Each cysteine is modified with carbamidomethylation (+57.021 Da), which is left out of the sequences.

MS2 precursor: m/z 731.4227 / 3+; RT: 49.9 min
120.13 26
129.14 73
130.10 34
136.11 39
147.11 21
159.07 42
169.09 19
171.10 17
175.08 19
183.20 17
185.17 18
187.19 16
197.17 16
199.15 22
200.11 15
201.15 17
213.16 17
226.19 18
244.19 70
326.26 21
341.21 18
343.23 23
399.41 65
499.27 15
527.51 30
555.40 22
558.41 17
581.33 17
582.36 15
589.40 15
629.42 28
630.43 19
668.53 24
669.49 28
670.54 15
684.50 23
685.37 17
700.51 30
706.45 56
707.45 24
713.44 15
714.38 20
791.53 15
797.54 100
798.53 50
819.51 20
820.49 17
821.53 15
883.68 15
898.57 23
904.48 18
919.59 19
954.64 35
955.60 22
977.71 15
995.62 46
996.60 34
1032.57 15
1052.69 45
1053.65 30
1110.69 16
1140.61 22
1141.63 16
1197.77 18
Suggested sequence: KDVLVITGGAWGPTPAAAALRK
Match confidence: 99%
Mods: none; Theoretical neutral mass: 2191.2477 Da; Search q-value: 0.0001; Precursor neutral mass: 2191.246 Da; Order taken from the database: L4-V5, T7-G9, A18-R21
Peak assignments: 147.11 (y1); 558.41 (y5); 629.42 (y6); 700.51 (y7); 797.54 (y8); 399.41 (y8 2+); 898.57 (y9); 995.62 (y10); 1052.69 (y11); 819.51 (y17 2+); 1032.57 (y21 2+); 244.19 (b2); 343.23 (b3); 555.40 (b5); 668.53 (b6); 883.68 (b9); 954.64 (b10); 1140.61 (b11); 1197.77 (b12); 129.14 (y1-H2O); 226.19 (b2-H2O); 326.26 (b3-NH3); 159.07 (imm W); 798.53 (y8 13C); 955.60 (b10 13C); 996.60 (y10 13C); 1053.65 (y11 13C); 1141.63 (b11 13C)

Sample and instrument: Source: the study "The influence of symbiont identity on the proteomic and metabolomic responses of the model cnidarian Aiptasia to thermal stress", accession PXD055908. The sample comes from Exaiptasia diaphana. Experimental condition: material: host tissue fraction (symbionts removed). Peptides were generated by digestion with trypsin. Spectra were recorded on Orbitrap Fusion Lumos using HCD fragmentation. Fragment m/z values are accurate only to about 0.5.